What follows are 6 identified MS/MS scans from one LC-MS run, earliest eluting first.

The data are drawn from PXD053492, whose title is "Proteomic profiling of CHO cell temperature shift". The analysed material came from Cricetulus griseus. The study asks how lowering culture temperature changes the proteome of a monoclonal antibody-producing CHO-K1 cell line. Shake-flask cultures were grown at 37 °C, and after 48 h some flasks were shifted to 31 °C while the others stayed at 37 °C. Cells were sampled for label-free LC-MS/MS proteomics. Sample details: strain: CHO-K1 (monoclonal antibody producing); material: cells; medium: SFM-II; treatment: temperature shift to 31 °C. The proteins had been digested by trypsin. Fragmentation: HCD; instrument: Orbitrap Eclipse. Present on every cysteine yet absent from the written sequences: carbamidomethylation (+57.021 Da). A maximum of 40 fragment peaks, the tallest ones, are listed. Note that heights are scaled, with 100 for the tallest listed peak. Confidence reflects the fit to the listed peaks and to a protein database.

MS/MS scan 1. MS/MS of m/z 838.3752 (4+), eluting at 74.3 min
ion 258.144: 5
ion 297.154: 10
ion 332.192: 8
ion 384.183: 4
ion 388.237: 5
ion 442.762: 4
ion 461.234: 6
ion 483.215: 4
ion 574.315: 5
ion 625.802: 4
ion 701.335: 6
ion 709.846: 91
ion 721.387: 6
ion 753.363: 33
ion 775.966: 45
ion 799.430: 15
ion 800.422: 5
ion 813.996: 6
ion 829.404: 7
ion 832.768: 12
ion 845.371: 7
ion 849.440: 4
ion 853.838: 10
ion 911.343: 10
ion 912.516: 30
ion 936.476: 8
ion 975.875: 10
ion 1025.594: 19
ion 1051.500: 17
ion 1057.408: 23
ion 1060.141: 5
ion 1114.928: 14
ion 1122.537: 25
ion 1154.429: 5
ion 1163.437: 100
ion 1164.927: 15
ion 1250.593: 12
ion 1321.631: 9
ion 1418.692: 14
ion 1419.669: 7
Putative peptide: ATSSKPGLGLLPDYEDEEEEEEEEGGGDGRR (confidence 0.90)
Share of listed intensity explained: 46%; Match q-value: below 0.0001; Order not shown by the fragments: A1-T2, S3-G9, E17-D28, G29-R31
Labelled peaks: 388.237 y(3), 775.966 y(20)^3, 799.430 b(9), 853.838 y(15)^2, 911.343 y(16)^2, 912.516 b(10), 975.875 y(17)^2, 1025.594 b(11), 1057.408 y(18)^2, 1060.141 y(29)^3, 1114.928 y(19)^2, 1154.429 y(20)-H2O^2, 1163.437 y(20)^2
Likely co-fragmented peptide: GLSPAQADSQFLENAK (2+, m/z 838.41): 258.144 b(3), 332.192 y(3), 461.234 y(4), 574.315 y(5), 721.387 y(6), 849.440 y(7), 936.476 y(8), 1051.500 y(9), 1122.537 y(10), 1250.593 y(11), 1321.631 y(12), 1418.692 y(13)

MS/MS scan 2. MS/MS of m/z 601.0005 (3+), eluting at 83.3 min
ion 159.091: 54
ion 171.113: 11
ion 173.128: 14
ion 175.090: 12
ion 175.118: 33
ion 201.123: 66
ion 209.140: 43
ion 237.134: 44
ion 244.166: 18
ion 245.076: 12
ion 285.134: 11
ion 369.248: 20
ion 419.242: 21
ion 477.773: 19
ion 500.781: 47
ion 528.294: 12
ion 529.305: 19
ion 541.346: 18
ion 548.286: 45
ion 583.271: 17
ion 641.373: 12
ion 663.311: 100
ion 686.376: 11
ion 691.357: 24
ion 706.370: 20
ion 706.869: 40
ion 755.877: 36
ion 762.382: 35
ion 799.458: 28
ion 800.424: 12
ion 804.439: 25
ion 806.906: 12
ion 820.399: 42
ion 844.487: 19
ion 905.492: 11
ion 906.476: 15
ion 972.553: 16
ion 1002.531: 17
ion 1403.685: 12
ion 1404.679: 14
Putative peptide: IKLETVDPTYIFHPK (confidence 0.90)
Share of listed intensity explained: 12%; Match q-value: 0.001; Order not shown by the fragments: I1-D7, F12-H13, P14-K15
Labelled peaks: 244.166 y(2), 528.294 y(4), 641.373 y(5), 799.458 b(7), 804.439 y(6), 905.492 y(7), 1002.531 y(8)

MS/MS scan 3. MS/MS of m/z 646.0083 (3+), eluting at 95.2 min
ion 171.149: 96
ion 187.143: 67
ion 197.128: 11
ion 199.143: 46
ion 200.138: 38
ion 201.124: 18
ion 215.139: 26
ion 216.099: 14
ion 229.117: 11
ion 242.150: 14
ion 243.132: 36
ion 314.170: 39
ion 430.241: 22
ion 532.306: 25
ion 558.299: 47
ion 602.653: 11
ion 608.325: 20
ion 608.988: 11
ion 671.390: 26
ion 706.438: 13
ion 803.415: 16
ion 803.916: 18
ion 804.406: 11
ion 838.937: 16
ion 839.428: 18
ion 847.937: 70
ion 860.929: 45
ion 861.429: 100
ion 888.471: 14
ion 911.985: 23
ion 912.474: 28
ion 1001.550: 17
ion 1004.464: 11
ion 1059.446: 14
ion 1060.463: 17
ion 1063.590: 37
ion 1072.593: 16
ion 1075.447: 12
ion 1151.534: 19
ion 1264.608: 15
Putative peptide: IKENELHALEEELAGLK (confidence 0.90)
Share of listed intensity explained: 17%; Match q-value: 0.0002; Order not shown by the fragments: E3-H7, E10-G15, L16-K17
Labelled peaks: 608.325 y(16)^3, 838.937 b(15)^2, 839.428 y(15)-NH3^2, 847.937 y(15)^2, 888.471 y(8), 911.985 y(16)^2, 1001.550 y(9), 1072.593 y(10)

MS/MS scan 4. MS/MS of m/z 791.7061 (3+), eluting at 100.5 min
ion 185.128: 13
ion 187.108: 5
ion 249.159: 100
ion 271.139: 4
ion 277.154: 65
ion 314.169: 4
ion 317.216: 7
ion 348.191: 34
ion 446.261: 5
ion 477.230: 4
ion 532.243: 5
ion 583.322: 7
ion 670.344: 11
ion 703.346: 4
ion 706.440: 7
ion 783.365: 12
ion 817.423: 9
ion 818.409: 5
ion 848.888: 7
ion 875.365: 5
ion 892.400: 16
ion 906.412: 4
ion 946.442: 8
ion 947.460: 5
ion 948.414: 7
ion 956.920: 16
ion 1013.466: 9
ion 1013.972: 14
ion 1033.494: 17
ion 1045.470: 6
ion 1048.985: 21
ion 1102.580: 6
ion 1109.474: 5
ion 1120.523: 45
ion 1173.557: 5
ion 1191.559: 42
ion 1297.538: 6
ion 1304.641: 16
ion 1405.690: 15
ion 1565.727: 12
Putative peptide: YLALESMCTLASSEFSHEAVK (confidence 0.99)
Share of listed intensity explained: 87%; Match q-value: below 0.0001; Order not shown by the fragments: Y1-L2, S13-E14, A19-K21
Labelled peaks: 185.128 int(LA), 249.159 a(2), 277.154 b(2), 314.169 int(ALE), 317.216 y(3), 348.191 b(3), 446.261 y(4), 583.322 y(5), 670.344 y(6), 703.346 y(13)^2, 783.365 y(14)^2, 817.423 y(7), 848.888 y(15)^2, 892.400 y(16)^2, 948.414 y(17)-NH3^2, 956.920 y(17)^2, 1013.466 y(18)^2, 1013.972 y(18)^2 M+1, 1033.494 y(9), 1048.985 y(19)^2, 1120.523 y(10), 1173.557 y(11)-H2O, 1191.559 y(11), 1304.641 y(12), 1405.690 y(13), 1565.727 y(14)

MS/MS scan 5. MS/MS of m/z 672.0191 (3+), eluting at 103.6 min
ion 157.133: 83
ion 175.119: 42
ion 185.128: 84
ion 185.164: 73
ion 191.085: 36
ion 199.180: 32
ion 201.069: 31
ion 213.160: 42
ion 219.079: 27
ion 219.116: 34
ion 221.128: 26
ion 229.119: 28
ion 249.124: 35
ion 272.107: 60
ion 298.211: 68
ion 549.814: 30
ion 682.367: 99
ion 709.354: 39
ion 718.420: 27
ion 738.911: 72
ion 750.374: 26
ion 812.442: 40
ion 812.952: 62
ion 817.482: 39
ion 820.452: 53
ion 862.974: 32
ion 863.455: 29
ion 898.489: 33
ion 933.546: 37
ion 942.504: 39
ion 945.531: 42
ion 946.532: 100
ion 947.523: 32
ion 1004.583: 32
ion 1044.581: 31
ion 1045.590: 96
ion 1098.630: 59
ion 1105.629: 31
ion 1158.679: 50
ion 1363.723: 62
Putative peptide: MSATFIGNSTAIQELFKR (confidence 0.98)
Share of listed intensity explained: 36%; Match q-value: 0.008; Order not shown by the fragments: M1-S2, G7-S9, Q13-K17
Labelled peaks: 175.119 y(1), 191.085 a(2), 201.069 b(2)-H2O, 219.079 b(2), 272.107 b(3)-H2O, 682.367 y(12)^2, 738.911 y(13)^2, 812.442 y(14)^2, 820.452 y(6), 862.974 y(15)^2, 898.489 y(16)^2, 933.546 y(7), 1004.583 y(8), 1105.629 y(9), 1363.723 y(12)

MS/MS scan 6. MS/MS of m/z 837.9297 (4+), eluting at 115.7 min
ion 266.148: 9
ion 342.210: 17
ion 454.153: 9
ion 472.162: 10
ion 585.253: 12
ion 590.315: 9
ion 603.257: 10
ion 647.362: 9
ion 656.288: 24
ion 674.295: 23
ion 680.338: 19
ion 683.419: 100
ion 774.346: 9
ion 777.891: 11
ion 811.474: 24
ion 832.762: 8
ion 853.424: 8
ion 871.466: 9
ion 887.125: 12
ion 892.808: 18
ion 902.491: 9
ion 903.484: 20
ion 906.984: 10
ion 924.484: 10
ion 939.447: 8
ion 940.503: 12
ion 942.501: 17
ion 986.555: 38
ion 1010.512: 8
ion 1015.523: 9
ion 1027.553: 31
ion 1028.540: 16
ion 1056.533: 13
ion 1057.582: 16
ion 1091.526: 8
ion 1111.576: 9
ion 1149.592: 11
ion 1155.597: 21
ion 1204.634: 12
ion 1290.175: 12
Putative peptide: ESDTGLAPPALWDLAADKQTLQSEQPLQVAR (confidence 0.90)
Share of listed intensity explained: 52%; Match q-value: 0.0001; Order not shown by the fragments: E1-L6, P8-A10, L11-L21, P26-R31
Labelled peaks: 266.148 int(APP), 342.210 y(6)^2, 472.162 b(5)-H2O, 585.253 b(6)-H2O, 603.257 b(6), 656.288 b(7)-H2O, 674.295 b(7), 680.338 int(PPALWD), 683.419 y(6), 811.474 y(7), 939.447 b(10), 940.503 y(8), 1010.512 y(9)-NH3, 1027.553 y(9), 1155.597 y(10)